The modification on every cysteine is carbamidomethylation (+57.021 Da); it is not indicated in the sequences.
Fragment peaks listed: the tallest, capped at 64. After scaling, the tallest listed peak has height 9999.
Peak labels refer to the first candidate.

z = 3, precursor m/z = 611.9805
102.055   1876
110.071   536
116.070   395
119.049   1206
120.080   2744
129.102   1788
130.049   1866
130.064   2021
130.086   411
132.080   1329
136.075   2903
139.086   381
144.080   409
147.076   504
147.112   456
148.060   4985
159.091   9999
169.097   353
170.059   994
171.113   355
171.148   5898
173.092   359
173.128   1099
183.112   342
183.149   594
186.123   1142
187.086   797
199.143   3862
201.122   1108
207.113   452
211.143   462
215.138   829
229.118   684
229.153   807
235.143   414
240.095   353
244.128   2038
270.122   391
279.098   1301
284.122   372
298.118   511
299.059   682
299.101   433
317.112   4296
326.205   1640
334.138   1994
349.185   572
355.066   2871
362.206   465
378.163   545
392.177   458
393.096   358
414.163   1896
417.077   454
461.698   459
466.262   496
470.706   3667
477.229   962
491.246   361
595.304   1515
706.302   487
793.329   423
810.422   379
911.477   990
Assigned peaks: 102.055 [imm(E)] | 130.049 [y1-H2O] | 136.075 [imm(Y)] | 148.060 [y1] | 159.091 [imm(W)] | 171.148 [a2] | 199.143 [b2] | 334.138 [y2] | 362.206 [b3] | 378.163 [int VYD] | 392.177 [int YDI] | 466.262 [int PPATV] | 477.229 [b4] | 491.246 [int VYDI] | 595.304 [int PPATVE]
Possible sequences:
* VVYDITSKPPATVEWE [fairly confident]
Formula: C85H128N18O27 | Monoisotopic mass: 1832.9196 Da | Matched intensity: 45% | Backbone bonds with an ion: 5 of 15 | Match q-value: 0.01 | Protein: GMP synthase [glutamine-hydrolyzing] (DASC09_029500, A0AAV5QM50) | Precursor neutral mass: 1832.920 Da

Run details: enzyme=trypsin. The instrument used was Q Exactive. These are deconvoluted peaks, so an ion of higher charge, the precursor included, can appear at its 1+ m/z.